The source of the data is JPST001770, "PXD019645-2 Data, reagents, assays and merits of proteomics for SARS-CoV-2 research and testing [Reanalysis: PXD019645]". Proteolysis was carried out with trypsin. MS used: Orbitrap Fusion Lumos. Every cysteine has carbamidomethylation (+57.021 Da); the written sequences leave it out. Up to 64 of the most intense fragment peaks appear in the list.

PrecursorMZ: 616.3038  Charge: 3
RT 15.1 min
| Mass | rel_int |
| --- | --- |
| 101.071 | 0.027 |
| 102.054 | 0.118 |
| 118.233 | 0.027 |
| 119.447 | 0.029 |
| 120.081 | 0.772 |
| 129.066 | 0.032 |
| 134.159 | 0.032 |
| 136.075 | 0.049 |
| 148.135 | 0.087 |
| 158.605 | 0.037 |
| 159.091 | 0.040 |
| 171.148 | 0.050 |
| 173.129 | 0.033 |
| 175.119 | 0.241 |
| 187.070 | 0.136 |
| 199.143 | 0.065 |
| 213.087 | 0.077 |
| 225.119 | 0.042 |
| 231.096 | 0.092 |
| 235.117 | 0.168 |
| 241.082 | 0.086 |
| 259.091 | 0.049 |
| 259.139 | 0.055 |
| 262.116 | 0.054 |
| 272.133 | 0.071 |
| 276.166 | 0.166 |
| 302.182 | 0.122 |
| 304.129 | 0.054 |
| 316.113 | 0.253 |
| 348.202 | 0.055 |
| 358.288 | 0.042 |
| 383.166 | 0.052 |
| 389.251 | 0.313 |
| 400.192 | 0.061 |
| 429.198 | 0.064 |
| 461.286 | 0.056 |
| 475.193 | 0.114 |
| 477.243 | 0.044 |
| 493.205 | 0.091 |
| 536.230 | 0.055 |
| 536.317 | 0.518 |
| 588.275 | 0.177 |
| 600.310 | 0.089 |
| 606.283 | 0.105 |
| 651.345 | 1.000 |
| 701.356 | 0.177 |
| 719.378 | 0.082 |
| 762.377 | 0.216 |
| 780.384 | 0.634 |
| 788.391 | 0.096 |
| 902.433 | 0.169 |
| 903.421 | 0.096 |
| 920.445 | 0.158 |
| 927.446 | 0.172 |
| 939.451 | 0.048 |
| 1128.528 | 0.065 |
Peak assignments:
175.119  y1 +R
276.166  y2 +T
389.251  y3 +L
536.317  y4 +F
651.345  y5 +D
780.384  y6 +E
927.446  y7 +F
1128.528  y9 +SN
259.091  b2 +EE
493.205  b4 +PH
606.283  b5 +L
719.378  b6 +L
920.445  b8 +SN
259.139  y2-NH3
762.377  y6-H2O
241.082  b2-H2O
475.193  b4-H2O
588.275  b5-H2O
701.356  b6-H2O
788.391  b7-H2O
902.433  b8-H2O
903.421  b8-NH3
102.054  a1
231.096  a2
235.117  internal-PH
262.116  internal-NF
348.202  internal-PHL
461.286  internal-PHLL
477.243  internal-EPHL
120.081  immonium F
Proposed sequence: EEPHLLSNFEDFLTR (confidence 0.99)
Error: -0.1 ppm
Intensity explained: 79%
Bonds covered: 11 of 14
Order not fixed by the main ion series: P3-H4, S7-N8